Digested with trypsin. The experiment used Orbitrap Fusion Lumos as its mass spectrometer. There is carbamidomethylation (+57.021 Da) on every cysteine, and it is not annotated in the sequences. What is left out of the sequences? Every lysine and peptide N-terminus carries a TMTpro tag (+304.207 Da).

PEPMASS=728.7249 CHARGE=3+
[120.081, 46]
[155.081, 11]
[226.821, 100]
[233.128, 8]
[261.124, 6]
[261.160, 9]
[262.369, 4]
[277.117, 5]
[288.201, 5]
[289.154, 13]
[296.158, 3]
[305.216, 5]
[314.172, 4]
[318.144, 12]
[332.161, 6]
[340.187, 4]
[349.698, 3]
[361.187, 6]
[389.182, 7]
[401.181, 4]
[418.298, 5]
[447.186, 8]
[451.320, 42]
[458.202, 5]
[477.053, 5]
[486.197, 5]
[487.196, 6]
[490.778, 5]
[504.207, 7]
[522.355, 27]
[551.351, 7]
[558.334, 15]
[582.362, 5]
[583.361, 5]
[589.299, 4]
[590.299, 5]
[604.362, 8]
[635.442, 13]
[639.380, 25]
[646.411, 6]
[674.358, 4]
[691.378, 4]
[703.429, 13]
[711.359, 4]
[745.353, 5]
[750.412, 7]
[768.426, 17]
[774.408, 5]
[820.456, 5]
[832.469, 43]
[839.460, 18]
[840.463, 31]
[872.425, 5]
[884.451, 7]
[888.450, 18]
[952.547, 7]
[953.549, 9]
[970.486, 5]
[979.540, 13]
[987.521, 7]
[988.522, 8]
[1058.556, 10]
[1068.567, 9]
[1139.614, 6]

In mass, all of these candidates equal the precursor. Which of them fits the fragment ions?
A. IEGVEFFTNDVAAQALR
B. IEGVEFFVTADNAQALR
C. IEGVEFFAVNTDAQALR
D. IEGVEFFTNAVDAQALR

(C)
Per candidate, the matched b and y ions number 8 for A, 8 for B, 11 for C and 8 for D.

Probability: 99%
Fragment matches: 288.201 -> y2, 558.334 -> y5, 774.408 -> y7, 888.450 -> y8, 987.521 -> y9, 1058.556 -> y10, 418.298 -> b1, 604.362 -> b3, 703.429 -> b4, 832.469 -> b5, 979.540 -> b6, 970.486 -> y9-NH3, 120.081 -> F immonium, 305.216 -> whole tag, 988.522 -> y9 iso1